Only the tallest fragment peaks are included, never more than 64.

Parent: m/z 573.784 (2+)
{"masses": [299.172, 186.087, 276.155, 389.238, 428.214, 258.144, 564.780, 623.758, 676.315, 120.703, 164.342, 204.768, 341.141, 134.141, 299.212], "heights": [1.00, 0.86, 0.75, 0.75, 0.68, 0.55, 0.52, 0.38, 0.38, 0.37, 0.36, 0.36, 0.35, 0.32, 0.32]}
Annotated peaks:
ion	m/z
y3+	389.238
b2+	186.087
b3+	299.172
b4+	428.214
precursor-H2O++	564.780
internal KE	258.144
Likeliest peptide: QGLETDNKEL
Estimated probability: 45%
Competing matches: other - 55%
Neutral mass: 1145.553 Da

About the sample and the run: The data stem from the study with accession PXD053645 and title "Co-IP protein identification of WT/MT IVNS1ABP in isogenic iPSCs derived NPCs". Species of origin: Homo sapiens. Proteolytic enzyme: trypsin. Mass spectrometer LTQ Orbitrap Elite, fragmentation HCD.